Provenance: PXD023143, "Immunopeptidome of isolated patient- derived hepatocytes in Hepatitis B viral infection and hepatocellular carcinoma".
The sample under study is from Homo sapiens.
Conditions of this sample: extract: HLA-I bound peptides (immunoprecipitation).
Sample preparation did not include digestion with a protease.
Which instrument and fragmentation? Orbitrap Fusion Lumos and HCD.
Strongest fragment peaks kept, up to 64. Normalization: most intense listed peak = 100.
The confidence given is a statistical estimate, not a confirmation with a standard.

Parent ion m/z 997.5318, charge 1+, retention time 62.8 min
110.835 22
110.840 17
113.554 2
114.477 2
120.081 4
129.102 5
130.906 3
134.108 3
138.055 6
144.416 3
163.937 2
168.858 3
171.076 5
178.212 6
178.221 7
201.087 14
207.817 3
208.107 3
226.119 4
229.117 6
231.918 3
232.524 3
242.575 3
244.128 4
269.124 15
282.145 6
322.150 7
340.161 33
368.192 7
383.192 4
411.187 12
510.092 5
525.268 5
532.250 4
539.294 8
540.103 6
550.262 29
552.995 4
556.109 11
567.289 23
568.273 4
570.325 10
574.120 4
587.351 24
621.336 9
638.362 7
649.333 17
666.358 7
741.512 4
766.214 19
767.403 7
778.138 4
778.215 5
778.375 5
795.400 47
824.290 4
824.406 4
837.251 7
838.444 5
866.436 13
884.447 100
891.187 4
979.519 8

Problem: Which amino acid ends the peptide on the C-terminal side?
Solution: Leucine or isoleucine, i.e. L/I.

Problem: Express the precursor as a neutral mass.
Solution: Multiplying (m/z − 1.00728) by 1 gives a neutral mass of 996.525 Da.

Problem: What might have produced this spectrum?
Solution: (pyro)-QVAERVEAL
ID confidence: 99%
Alternatives: none close

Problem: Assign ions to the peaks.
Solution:
282.145	b3
383.192	a4
411.187	b4
539.294	a5
550.262	b5-NH3
567.289	b5
570.325	y5-NH3
587.351	y5
638.362	a6
649.333	b6-NH3
666.358	b6
767.403	a7
778.375	b7-NH3
795.400	b7
838.444	a8
866.436	b8
979.519	p-H2O

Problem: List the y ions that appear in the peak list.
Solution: y5.

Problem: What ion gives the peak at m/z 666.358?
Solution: Peak at m/z 666.358, assigned b6: the first 6 residues (QVAERV), charge 1+.